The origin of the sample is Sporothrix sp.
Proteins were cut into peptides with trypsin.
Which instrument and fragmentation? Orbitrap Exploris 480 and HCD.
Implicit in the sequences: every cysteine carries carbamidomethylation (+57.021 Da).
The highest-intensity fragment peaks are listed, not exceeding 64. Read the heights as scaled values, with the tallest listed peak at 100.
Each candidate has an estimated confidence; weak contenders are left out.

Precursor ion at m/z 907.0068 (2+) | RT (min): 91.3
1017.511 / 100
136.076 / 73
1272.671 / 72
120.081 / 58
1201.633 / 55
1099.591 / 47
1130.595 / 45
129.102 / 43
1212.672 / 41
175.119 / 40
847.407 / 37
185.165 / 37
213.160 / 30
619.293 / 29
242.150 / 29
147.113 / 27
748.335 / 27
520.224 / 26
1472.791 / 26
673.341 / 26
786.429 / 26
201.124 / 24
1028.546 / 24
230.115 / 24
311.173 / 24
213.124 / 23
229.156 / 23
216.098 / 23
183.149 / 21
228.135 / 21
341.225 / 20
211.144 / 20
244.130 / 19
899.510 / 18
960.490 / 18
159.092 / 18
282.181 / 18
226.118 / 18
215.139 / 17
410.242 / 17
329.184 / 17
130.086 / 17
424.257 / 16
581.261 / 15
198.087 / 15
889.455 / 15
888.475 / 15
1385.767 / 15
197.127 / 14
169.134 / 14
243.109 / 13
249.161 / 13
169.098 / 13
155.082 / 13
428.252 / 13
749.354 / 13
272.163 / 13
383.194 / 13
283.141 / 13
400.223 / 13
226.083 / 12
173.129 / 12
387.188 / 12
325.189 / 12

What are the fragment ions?
y1: 147.113
y4: 520.224
y5: 619.293
y6: 748.335
y7: 847.407
y8: 960.490
y9: 1017.511
y10: 1130.595
y11: 1201.633
y12: 1272.671
y13: 1385.767
y14: 1472.791
b2: 213.160
b4: 428.252
y1-H2O: 129.102
y1-NH3: 130.086
y3-H2O: 387.188
b4-H2O: 410.242
a2: 185.165
int AIG: 242.150
int SLA: 272.163
int LQS-H2O: 311.173
int LQS: 329.184

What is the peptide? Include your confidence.
VLQSLAAIGIVEVDEEK (confident, 99%)